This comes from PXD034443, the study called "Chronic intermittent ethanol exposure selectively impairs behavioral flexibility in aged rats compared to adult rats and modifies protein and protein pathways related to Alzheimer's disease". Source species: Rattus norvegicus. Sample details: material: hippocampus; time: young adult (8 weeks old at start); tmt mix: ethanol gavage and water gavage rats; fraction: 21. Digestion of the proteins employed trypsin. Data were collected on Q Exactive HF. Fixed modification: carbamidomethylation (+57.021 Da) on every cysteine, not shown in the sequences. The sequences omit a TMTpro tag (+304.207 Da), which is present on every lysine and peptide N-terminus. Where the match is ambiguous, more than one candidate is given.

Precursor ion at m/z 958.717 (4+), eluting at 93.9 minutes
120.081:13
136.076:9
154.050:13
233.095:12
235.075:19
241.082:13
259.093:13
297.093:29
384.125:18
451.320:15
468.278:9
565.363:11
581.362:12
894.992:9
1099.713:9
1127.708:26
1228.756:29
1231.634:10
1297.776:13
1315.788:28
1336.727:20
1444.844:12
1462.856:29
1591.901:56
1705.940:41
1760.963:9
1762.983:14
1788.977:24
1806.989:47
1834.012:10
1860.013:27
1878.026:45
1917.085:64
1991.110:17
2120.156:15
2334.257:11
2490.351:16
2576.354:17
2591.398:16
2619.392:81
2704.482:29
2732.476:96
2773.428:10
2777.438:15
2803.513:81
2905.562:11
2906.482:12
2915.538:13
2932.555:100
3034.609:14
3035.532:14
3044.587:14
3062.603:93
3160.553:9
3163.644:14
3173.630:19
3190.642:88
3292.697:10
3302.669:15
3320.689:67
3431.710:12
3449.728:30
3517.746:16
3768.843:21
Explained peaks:
mz,ion
297.093,y2 +M(ox)M
384.125,y3 +S
1127.708,b5
1228.756,b6 +T
1315.788,b7 +S
1462.856,b8 +F
1591.901,b9 +E
1705.940,b10 +N
1806.989,b11 +T
1878.026,b12 +A
1991.110,b13 +I
2120.156,b14 +E
2334.257,b16 +VD
2490.351,b17 +R
2619.392,b18 +E
2732.476,b19 +I
2803.513,b20 +A
2932.555,b21 +E
3190.642,b23 +EE
233.095,y2-CH4SO
1297.776,b7-H2O
1444.844,b8-H2O
1788.977,b11-H2O
894.992,b11-H2O++
1860.013,b12-H2O
2915.538,b21-NH3
3044.587,b22-NH3
3173.630,b23-NH3
3302.669,b24-NH3
3431.710,b25-NH3
3517.746,b26-H2O
1099.713,a5
2591.398,a18
2704.482,a19
235.075,internal-SM(ox)
241.082,internal-EE-H2O
259.093,internal-EE
120.081,Imm-F
136.076,Imm-Y
Interpretation: KYGGITSFENTAIEVDREIAEEEEESM(ox)M
ID confidence: probable, 95%
Runners-up: n/a
Modifications: oxidation on M27 | Formula: C151[13C]14H261N35[15N]4O60S2 | Intensity explained: 69% | Bond coverage: 19 of 27 | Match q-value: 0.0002 | From protein: Sodium-dependent proline transporter (Slc6a7, P28573) | Residues: 610-637 | Species: Rattus norvegicus | Stretches of unproven order: K1-I5, V15-D16, M27-M28